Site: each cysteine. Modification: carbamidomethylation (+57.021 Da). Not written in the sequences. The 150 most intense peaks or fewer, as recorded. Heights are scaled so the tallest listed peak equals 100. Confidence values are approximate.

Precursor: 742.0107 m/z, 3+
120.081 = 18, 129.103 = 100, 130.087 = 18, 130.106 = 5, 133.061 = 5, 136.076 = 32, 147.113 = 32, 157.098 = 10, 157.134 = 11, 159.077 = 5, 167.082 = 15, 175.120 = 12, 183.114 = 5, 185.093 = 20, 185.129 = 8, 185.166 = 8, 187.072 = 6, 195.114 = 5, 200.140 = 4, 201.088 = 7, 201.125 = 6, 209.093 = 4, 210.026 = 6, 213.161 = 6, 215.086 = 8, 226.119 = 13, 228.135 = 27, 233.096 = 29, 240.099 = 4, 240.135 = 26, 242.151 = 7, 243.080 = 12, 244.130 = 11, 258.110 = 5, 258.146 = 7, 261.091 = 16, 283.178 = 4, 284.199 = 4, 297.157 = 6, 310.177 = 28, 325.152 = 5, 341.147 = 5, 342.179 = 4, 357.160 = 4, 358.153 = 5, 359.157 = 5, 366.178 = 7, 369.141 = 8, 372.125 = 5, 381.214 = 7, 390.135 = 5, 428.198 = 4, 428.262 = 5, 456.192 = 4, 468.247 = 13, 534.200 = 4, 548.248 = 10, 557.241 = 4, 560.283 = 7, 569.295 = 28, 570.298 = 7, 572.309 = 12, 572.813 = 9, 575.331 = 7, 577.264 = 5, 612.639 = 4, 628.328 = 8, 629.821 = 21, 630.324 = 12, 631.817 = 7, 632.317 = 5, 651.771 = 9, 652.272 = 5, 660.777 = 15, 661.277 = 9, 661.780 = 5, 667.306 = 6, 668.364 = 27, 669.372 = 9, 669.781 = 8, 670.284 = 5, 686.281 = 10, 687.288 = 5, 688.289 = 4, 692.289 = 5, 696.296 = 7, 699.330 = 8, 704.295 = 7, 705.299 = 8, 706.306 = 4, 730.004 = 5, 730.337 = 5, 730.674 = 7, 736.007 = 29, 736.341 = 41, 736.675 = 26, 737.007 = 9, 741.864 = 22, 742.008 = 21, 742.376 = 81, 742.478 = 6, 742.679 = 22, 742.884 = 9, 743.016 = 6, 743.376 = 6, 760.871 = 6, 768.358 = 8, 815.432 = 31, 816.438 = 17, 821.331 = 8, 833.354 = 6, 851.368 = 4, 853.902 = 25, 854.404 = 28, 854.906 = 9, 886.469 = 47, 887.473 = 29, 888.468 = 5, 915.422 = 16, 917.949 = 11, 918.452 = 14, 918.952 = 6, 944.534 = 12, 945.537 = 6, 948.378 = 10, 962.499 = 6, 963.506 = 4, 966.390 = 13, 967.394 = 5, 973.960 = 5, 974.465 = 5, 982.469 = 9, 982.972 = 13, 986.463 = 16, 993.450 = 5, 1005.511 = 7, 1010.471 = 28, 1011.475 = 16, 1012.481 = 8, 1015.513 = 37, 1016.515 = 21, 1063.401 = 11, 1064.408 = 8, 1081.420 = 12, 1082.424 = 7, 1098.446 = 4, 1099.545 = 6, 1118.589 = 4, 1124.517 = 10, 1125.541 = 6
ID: EMEKGEFDDKEAFVTSAYK
Assignment confidence: 0.99
Formula: C98H146N22O35S | Theoretical neutral mass: 2223.0042 Da | Matched intensity: 62% | Backbone bonds with an ion: 16 of 18 | Order not shown by the fragments: E1-M2, G5-E6
Fragment matches: 120.081 [immonium F]; 129.103 [y1-H2O]; 130.087 [y1-NH3]; 130.106 [y1-H2O+i]; 136.076 [immonium Y]; 147.113 [y1]; 159.077 [internal SA]; 183.114 [internal VT-H2O]; 187.072 [internal GE]; 201.088 [internal EA]; 201.125 [internal VT]; 233.096 [a2]; 240.135 [internal EK-H2O]; 243.080 [b2-H2O]; 244.130 [internal DK]; 258.146 [internal EK]; 261.091 [b2]; 310.177 [y2]; 359.157 [internal DDK]; 372.125 [b3-H2O]; 381.214 [y3]; 390.135 [b3]; 468.247 [y4]; 557.241 [b5-H2O]; 569.295 [y5]; 570.298 [y5+i]; 572.309 [y10^2]; 572.813 [y10^2+i]; 629.821 [y11^2]; 630.324 [y11^2+i]; 660.777 [b11-H2O^2]; 661.277 [b11-H2O^2+i]; 661.780 [b11-H2O^2+2i]; 668.364 [y6]; 669.372 [y6+i]; 669.781 [b11^2]; 670.284 [b11^2+i]; 686.281 [b6-H2O]; 687.288 [b6-H2O+i]; 688.289 [b6-H2O+2i]; 696.296 [b12-H2O^2]; 704.295 [b6]; 705.299 [b12^2]; 736.007 [prec-H2O^3]; 736.341 [prec-H2O^3+i]; 736.675 [prec-H2O^3+2i]; 737.007 [prec-H2O^3+3i]; 742.008 [prec^3]; 760.871 [y13^2]; 815.432 [y7]; 816.438 [y7+i]; 833.354 [b7-H2O]; 851.368 [b7]; 853.902 [y15^2]; 854.404 [y15^2+i]; 854.906 [y15^2+2i]; 886.469 [y8]; 887.473 [y8+i]; 917.949 [y16^2]; 918.452 [y16^2+i]; 918.952 [y16^2+2i]; 948.378 [b8-H2O]; 966.390 [b8]; 967.394 [b8+i]; 973.960 [y17-NH3^2]; 974.465 [y17-NH3^2+i]; 982.469 [y17^2]; 982.972 [y17^2+i]; 1015.513 [y9]; 1016.515 [y9+i]; 1063.401 [b9-H2O]; 1064.408 [b9-H2O+i]; 1081.420 [b9]; 1082.424 [b9+i]

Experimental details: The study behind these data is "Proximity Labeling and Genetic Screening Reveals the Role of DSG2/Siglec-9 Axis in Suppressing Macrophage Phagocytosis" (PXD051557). organism=Homo sapiens. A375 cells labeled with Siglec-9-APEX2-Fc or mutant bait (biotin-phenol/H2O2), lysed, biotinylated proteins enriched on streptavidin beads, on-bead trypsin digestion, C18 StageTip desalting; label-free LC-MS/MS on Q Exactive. Sample conditions: strain: A375 melanoma cell line; material: cells; extract: streptavidin enrichment of biotinylated proteins. The peptides come from proteins digested with trypsin. The fragmentation method was HCD, and the measurements were made on Q Exactive.